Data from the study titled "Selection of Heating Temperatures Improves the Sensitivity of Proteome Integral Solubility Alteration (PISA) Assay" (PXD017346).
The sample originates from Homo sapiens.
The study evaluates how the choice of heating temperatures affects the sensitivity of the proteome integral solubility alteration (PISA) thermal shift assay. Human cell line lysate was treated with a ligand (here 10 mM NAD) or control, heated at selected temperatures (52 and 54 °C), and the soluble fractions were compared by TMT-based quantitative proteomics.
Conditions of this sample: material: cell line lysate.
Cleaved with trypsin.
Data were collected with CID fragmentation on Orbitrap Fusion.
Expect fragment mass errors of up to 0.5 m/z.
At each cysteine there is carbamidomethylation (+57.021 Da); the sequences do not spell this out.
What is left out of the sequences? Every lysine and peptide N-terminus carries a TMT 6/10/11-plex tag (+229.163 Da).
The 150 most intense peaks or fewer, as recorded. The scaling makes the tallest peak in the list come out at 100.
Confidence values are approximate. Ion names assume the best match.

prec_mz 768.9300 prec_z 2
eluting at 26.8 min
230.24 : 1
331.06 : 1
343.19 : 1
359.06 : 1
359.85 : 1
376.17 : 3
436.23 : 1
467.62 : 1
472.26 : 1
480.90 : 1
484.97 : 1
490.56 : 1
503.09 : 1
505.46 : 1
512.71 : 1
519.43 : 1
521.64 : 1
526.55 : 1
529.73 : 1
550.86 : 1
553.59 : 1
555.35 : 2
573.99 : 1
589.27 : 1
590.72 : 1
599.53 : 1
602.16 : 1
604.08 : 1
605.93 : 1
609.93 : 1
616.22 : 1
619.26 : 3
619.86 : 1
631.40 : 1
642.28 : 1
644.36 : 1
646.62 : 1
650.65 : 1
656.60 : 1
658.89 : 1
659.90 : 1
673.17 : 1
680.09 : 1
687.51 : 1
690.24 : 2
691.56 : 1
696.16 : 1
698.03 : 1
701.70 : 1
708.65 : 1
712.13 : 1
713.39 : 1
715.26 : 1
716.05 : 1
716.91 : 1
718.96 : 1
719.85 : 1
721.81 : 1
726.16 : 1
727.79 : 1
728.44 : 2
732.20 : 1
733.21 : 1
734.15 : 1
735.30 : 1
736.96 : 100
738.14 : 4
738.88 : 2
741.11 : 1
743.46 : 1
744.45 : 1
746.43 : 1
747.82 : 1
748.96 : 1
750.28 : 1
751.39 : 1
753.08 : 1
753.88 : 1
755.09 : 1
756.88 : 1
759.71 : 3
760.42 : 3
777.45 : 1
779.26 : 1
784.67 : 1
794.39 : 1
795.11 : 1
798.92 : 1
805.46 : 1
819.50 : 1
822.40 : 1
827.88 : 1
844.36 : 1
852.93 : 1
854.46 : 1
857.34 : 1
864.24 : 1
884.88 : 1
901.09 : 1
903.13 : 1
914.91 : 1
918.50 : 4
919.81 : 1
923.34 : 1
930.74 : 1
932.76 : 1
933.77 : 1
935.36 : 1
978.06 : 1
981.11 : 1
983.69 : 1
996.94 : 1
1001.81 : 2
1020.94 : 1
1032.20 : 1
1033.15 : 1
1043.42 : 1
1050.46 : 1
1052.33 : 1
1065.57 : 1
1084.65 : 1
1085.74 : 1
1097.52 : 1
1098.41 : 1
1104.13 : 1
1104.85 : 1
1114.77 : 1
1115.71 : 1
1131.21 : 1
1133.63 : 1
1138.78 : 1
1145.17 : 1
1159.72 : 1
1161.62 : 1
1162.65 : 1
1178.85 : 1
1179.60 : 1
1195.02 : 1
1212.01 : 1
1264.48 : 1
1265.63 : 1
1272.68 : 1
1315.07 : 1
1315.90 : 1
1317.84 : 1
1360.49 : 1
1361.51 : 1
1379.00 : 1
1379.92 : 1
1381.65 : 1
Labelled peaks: y1 at 376.17; prec-H2O(2+) at 759.71
Candidates, best first:
1) ELM[Oxidation]WLNEK (0.90)
Molecular formula: C64[13C]8H115N13[15N]2O19S
Backbone bonds with an ion: 1 of 7
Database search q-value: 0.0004
Species: Homo sapiens
Neutral mass: 1535.845 Da
Stretches of unproven order: E1-E7